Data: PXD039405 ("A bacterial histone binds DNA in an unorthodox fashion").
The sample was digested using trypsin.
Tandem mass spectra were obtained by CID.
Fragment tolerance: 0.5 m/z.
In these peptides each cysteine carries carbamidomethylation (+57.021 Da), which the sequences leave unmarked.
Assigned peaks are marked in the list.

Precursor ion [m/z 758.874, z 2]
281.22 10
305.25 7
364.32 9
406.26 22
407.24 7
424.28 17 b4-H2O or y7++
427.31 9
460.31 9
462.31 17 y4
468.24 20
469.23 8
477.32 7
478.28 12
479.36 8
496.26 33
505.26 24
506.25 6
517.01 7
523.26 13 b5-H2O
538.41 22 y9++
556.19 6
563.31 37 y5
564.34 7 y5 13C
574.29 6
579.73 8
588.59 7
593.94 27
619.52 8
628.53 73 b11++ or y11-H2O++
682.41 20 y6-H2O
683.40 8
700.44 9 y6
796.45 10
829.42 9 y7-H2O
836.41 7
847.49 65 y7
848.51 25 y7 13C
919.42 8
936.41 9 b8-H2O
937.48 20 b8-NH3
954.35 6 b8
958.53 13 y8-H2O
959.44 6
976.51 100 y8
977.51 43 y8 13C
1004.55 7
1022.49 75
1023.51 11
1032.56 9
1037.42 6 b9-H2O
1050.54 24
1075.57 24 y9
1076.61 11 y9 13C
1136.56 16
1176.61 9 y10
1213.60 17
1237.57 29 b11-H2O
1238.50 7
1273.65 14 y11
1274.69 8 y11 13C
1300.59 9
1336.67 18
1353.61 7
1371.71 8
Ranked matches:
1. ENPTVEFHTSISR [99%]
Modified residues: none; Share of listed intensity explained: 55%; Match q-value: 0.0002; Protein: Peptide chain release factor 3 (prfC, Q6ML87); Residues: 521-533; Protein's organism: Bdellovibrio bacteriovorus; Residues the ladder does not order: E1-N2, S10-R13